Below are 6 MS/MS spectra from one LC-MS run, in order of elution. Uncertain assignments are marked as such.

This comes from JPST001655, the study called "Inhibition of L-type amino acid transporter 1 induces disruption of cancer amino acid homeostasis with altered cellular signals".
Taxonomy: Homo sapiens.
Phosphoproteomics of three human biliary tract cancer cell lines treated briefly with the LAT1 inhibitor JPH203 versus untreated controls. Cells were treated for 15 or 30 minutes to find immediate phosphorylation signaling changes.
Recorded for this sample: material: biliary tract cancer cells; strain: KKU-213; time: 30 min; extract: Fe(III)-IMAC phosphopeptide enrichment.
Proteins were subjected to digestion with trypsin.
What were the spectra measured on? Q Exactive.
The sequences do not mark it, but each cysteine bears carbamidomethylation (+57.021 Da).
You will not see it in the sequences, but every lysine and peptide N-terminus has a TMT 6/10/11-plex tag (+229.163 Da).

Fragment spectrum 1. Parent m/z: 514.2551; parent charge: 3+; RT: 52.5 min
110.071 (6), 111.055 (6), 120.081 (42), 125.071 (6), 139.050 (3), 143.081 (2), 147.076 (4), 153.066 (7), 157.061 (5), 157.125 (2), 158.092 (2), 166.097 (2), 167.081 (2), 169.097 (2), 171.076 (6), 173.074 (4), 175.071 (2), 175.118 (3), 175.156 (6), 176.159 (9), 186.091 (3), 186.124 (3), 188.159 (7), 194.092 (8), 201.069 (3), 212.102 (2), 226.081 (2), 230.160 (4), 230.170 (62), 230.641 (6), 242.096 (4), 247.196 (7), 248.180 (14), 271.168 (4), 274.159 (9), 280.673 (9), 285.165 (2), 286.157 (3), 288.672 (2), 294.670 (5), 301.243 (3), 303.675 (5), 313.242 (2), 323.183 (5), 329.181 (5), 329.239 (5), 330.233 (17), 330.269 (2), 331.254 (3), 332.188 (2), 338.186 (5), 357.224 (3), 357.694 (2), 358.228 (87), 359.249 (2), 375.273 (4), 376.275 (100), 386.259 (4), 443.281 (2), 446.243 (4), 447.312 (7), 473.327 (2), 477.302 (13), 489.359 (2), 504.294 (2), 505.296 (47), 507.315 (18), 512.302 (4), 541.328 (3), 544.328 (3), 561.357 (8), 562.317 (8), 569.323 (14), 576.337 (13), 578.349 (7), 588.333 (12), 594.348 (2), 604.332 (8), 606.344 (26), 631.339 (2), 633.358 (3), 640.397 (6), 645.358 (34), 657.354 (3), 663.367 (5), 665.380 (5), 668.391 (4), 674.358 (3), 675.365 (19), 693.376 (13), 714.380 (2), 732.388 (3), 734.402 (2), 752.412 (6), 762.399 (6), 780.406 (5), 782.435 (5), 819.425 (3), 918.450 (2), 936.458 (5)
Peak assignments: {"y1": 376.275, "y2": 507.315, "b1": 358.228, "b2": 505.296, "b3": 606.344, "b4": 693.376, "b5": 780.406, "y1-NH3": 359.249, "y3-H3PO4": 576.337, "y3-H3PO4++": 288.672, "y4-H3PO4": 663.367, "y4-H3PO4++": 332.188, "b3-H2O": 588.333, "b4-H2O": 675.365, "b5-H2O": 762.399, "b7-H3PO4": 936.458, "a1": 330.233, "a2": 477.302, "a3": 578.349, "a4": 665.380, "a5": 752.412, "internal-SS-CO": 147.076, "internal-SS-H2O": 157.061, "internal-SS": 175.071, "F immonium": 120.081, "whole tag": 230.170}
Possible peptides:
- QFTSSSS(+79.97)MK: likely
- QFTSSS(+79.97)SMK: long shot

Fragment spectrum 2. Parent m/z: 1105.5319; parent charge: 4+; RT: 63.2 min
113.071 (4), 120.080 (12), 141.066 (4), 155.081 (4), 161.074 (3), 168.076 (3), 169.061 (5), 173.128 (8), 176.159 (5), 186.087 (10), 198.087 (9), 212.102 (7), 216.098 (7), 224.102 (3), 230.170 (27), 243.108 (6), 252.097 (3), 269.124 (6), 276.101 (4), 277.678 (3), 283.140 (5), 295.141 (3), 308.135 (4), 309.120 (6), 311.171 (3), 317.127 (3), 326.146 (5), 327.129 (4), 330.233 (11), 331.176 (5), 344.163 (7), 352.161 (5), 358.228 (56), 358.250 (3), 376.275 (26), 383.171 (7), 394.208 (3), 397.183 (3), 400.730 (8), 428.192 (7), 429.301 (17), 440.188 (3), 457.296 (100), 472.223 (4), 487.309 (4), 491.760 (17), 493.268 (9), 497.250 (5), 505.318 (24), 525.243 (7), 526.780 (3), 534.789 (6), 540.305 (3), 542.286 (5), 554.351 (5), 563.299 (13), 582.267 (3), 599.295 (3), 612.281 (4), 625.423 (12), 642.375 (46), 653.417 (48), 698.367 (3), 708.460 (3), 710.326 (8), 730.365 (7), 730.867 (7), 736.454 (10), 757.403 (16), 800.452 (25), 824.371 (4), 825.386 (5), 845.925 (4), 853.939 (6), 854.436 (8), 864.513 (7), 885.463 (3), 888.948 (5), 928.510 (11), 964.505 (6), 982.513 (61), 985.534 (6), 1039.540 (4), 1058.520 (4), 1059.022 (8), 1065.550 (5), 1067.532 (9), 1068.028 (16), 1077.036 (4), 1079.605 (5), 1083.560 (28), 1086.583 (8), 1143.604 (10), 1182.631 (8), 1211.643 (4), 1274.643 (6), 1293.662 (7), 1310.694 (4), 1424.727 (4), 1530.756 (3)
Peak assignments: {"y1": 376.275, "y2": 505.318, "y3": 642.375, "y4": 757.403, "y5": 885.463, "y6": 982.513, "y6++": 491.760, "y7": 1083.560, "y7++": 542.286, "y8": 1182.631, "y9": 1310.694, "y10": 1424.727, "y13++": 853.939, "b1": 358.228, "b2": 457.296, "b3": 554.351, "b4": 653.417, "b5": 800.452, "b6": 928.510, "b7": 985.534, "b8": 1086.583, "b9": 1143.604, "b10": 1274.643, "b13": 1530.756, "y2-H2O": 487.309, "y6-H2O": 964.505, "y7-H2O": 1065.550, "y9-NH3": 1293.662, "y18-H3PO4++": 1067.532, "b5-CH4SO": 736.454, "b6-CH4SO": 864.513, "b9-CH4SO": 1079.605, "a1": 330.233, "a2": 429.301, "a4": 625.423, "internal-PG": 155.081, "internal-QG": 186.087, "internal-SQ-H2O": 198.087, "internal-PGG": 212.102, "internal-SQ": 216.098, "internal-QN": 243.108, "internal-M(+15.99)Q": 276.101, "internal-QPG": 283.140, "internal-GMQ": 317.127, "internal-PVM(+15.99)": 344.163, "internal-PGQN": 397.183, "internal-PVM(+15.99)Q": 472.223, "internal-PGQNQ": 525.243, "F immonium": 120.080, "whole tag": 230.170, "y13++ isotope": 854.436, "y18-H3PO4++ isotope": 1068.028}
Possible peptides:
- QVPVM(+15.99)QGTGMQGASIQGGSQPGGFS(+79.97)PGQNQVTPQDHEK: very likely
- QVPVM(+15.99)QGTGMQGAS(+79.97)IQGGSQPGGFSPGQNQVTPQDHEK: long shot
- QVPVM(+15.99)QGTGMQGASIQGGS(+79.97)QPGGFSPGQNQVTPQDHEK: long shot
Modifications: oxidation on M5 and phosphorylation on S25

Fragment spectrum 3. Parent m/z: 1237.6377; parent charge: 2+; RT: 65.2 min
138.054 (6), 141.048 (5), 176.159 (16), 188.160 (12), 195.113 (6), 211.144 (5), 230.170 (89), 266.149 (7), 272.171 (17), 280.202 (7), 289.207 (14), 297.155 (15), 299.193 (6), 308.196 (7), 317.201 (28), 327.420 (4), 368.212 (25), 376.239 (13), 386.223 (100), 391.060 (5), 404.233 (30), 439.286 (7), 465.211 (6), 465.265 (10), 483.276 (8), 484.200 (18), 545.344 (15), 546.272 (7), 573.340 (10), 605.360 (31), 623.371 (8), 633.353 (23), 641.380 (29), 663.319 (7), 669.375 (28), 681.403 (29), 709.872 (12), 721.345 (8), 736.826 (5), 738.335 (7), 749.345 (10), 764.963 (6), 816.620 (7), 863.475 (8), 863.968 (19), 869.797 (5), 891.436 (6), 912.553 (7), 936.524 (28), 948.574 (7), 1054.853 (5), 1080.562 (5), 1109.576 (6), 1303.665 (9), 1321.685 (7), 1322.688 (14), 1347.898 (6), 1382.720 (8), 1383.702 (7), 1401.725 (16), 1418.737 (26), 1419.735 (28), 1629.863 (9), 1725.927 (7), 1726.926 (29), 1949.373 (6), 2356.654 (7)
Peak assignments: {"y2": 272.171, "y6": 681.403, "y9": 936.524, "y14": 1321.685, "y15": 1418.737, "y15++": 709.872, "y18": 1725.927, "y18++": 863.475, "b1": 317.201, "b2": 484.200, "b5": 749.345, "y14-H2O": 1303.665, "b2-H3PO4": 386.223, "b3-H3PO4": 483.276, "a1": 289.207, "a5": 721.345, "internal-PPA": 266.149, "internal-PQA": 297.155, "internal-PPL": 308.196, "internal-PPAPPL": 573.340, "whole tag": 230.170, "y15 isotope": 1419.735}
Possible peptides:
- SS(+79.97)PPAPPLPPGSGSPGTPQALPR: very likely
Modifications: phosphorylation on S2

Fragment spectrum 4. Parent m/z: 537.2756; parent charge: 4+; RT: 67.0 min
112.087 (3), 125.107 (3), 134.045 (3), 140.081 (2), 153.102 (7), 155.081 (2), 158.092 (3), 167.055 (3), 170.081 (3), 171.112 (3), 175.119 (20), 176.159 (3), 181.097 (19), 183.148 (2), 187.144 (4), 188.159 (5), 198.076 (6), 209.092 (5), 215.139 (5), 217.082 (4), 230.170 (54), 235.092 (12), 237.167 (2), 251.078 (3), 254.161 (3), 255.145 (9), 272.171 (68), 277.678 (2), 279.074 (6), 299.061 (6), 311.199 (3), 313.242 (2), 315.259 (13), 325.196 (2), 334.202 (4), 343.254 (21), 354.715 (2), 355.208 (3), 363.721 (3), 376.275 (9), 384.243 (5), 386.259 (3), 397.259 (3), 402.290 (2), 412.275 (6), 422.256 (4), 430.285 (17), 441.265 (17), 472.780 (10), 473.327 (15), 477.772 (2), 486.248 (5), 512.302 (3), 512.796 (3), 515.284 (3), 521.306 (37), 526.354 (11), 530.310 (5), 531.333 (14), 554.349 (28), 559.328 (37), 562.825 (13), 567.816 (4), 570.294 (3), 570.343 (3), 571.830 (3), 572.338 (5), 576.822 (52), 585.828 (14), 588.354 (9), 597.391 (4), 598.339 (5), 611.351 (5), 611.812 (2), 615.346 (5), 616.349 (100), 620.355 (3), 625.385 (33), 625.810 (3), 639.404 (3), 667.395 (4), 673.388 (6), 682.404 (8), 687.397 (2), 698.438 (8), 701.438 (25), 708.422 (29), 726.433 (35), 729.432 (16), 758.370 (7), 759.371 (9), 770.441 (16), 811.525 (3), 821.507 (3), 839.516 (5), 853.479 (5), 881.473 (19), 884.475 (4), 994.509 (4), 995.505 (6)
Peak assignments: {"y1": 175.119, "y2": 272.171, "y7++": 570.294, "b1": 343.254, "b2": 430.285, "b3": 559.328, "b4": 616.349, "b5": 729.432, "y1-NH3": 158.092, "y2-H2O": 254.161, "y2-NH3": 255.145, "y3-H3PO4": 355.208, "y4-H3PO4": 486.248, "y5-H3PO4++": 422.256, "y6-H3PO4++": 472.780, "y7-H3PO4++": 521.306, "y8-H3PO4++": 611.812, "b2-H2O": 412.275, "b4-H2O": 598.339, "a1": 315.259, "a2": 402.290, "a3": 531.333, "a4": 588.354, "a5": 701.438, "R-NH3 immonium": 112.087, "whole tag": 230.170}
Possible peptides:
- ISEGLPT(+79.97)PTKMT(+79.97)PR: near certain
Modifications: phosphorylation on T7 and phosphorylation on T12

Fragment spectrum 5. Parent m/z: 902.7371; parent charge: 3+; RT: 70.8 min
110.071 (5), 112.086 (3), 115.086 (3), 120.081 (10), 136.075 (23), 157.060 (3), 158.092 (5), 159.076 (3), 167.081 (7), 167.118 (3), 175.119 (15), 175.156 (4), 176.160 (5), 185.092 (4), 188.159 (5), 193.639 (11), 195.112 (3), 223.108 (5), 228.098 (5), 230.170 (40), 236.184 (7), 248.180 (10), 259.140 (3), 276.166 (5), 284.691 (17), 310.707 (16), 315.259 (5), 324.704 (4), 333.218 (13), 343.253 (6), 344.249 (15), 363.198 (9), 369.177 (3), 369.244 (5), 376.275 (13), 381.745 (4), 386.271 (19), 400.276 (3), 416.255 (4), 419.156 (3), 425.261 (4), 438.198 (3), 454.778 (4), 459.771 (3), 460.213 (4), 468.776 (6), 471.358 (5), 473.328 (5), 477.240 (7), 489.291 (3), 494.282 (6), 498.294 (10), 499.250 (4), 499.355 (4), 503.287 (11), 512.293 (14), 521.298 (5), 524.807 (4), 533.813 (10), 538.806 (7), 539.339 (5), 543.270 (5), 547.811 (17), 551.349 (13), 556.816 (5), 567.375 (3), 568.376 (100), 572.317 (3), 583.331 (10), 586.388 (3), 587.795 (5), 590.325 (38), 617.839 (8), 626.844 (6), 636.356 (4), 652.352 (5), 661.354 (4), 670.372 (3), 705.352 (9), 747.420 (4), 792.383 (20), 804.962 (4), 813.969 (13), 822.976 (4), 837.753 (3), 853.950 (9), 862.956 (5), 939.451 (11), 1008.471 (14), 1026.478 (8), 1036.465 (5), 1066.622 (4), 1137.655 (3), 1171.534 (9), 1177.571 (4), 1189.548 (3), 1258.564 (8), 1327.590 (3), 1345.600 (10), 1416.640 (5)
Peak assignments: {"y1": 175.119, "y2": 276.166, "y3": 363.198, "y4": 477.240, "y5": 590.325, "y6": 705.352, "y7": 792.383, "y8": 939.451, "y9": 1026.478, "y10": 1189.548, "b1": 386.271, "b1++": 193.639, "b2": 499.355, "y1-NH3": 158.092, "y2-NH3": 259.140, "y4-NH3": 460.213, "y5-H2O": 572.317, "y9-H2O": 1008.471, "y10-H2O": 1171.534, "y11-H3PO4": 1258.564, "y12-H3PO4": 1345.600, "y13-H3PO4": 1416.640, "b3-H3PO4": 568.376, "b3-H3PO4++": 284.691, "b4-H3PO4++": 333.218, "b5-H3PO4++": 381.745, "b6-H3PO4++": 425.261, "b7-H3PO4++": 468.776, "b8-H3PO4++": 512.293, "b9-H3PO4++": 547.811, "b9-H2O++": 587.795, "b10-H3PO4++": 583.331, "b11-H3PO4++": 626.844, "a2": 471.358, "internal-SA": 159.076, "internal-PS-H2O": 167.081, "internal-PP-CO": 167.118, "internal-PS": 185.092, "internal-PP": 195.112, "internal-PPSS": 369.177, "R-NH3 immonium": 112.086, "F immonium": 120.081, "Y immonium": 136.075, "whole tag": 230.170}
Possible peptides:
- RLS(+79.97)PPSSSAASS(+79.97)YSFSDLNSTR: toss-up
- RLS(+79.97)PPSSSAASSYS(+79.97)FSDLNSTR: toss-up

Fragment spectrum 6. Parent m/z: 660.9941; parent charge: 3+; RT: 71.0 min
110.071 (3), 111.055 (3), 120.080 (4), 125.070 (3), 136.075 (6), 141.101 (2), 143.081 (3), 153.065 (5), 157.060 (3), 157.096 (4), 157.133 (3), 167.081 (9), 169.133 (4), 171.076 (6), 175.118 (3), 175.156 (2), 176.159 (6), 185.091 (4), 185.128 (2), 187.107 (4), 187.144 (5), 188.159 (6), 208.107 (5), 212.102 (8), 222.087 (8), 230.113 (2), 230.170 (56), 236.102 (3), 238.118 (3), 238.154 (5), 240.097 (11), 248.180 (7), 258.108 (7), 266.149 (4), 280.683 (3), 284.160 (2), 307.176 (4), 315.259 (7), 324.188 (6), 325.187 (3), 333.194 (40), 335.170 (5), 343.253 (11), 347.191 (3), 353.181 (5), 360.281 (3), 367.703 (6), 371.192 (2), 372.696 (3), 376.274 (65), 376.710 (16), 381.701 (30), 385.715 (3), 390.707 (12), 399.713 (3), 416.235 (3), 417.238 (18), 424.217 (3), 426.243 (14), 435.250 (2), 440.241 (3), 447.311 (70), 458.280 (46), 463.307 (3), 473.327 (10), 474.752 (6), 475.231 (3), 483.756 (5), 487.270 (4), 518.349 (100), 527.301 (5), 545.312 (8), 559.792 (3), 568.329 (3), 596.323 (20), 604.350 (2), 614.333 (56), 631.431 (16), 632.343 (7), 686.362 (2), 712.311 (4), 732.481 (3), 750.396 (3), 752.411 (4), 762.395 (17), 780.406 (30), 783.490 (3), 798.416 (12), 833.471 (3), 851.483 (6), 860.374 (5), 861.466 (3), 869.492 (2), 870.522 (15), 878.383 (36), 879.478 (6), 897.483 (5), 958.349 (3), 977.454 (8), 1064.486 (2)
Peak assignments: {"y1": 376.274, "y2": 447.311, "y3": 518.349, "y4": 631.431, "y5": 732.481, "b1": 343.253, "b2": 458.280, "b3": 545.312, "b4": 712.311, "b3-H2O": 527.301, "b4-H3PO4": 614.333, "b6-H3PO4": 798.416, "b6-H2O": 878.383, "b7-H3PO4": 897.483, "b7-H2O": 977.454, "b8-H3PO4": 1064.486, "a1": 315.259, "internal-AA": 143.081, "internal-PS-CO": 157.096, "internal-LA-CO": 157.133, "internal-PS-H2O": 167.081, "internal-PS": 185.091, "internal-LA": 185.128, "internal-SV": 187.107, "internal-PSV-H2O": 266.149, "internal-PSV": 284.160, "whole tag": 230.170}
Possible peptides:
- LDSS(+79.97)PSVS(+79.97)STLAAK: likely
- LDSS(+79.97)PSVSS(+79.97)TLAAK: long shot